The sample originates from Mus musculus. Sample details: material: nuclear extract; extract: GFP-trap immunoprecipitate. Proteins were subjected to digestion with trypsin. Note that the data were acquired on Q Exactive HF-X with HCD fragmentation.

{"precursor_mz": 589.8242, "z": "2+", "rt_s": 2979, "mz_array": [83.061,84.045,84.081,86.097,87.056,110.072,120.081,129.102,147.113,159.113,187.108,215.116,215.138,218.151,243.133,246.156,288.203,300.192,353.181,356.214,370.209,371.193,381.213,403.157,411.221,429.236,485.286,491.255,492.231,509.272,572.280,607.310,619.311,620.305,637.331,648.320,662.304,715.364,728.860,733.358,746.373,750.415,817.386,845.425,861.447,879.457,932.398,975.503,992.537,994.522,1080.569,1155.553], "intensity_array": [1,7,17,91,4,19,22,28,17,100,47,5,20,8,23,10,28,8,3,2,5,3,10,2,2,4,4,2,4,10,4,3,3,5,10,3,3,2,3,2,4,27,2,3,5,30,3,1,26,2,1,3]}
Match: SVIELQQYAK
Probability: 0.99
Modified residues: none
Bonds covered: 8 of 9
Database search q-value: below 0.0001
Order not shown by the fragments: S1-V2
Peak identities:
159.113 a2
86.097 imm L/I
187.108 b2
879.457 y7
129.102 y1-H2O
750.415 y6
992.537 y8
243.133 internal-IE
215.138 internal-IE-CO
84.081 imm K-NH3
147.113 y1
509.272 y4
637.331 y5
381.213 y3
218.151 y2
300.192 b3
84.045 imm E-H2O
861.447 y7-H2O
620.305 y5-NH3
370.209 internal-LQQ
429.236 b4
371.193 internal-ELQ
353.181 internal-ELQ-H2O
411.221 b4-H2O